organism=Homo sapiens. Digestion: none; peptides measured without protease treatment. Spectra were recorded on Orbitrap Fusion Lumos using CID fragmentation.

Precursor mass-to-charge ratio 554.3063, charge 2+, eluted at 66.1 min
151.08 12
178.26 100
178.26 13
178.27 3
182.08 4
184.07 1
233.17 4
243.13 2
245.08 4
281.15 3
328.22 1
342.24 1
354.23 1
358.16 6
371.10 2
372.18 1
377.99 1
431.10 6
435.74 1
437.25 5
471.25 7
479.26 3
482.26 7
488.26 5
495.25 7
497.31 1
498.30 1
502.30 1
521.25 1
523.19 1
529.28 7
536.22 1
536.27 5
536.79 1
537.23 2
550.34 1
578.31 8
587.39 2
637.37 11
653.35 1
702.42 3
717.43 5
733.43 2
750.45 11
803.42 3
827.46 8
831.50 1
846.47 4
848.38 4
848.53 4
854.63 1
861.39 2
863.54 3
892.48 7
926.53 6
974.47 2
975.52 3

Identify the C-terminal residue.
Y = tyrosine.

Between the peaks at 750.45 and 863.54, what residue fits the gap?
Peak-to-peak difference 113.09; matches leucine or isoleucine (L/I), residue mass 113.08.

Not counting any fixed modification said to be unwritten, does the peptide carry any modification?
Nope.

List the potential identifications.
DEIISIRVY
Probability: 99%

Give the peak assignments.
750.45: y6+
637.37: y5+
827.46: b7+
471.25: b4+
926.53: b8+
358.16: b3+
437.25: y3+
245.08: b2+
182.08: y1+
281.15: y2+
863.54: y7+
733.43: y6-NH3+
550.34: y4+
653.35: b6-H2O+

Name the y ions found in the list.
y1, y2, y3, y4, y5, y6 and y7.

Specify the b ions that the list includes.
b2, b3, b4, b7 and b8.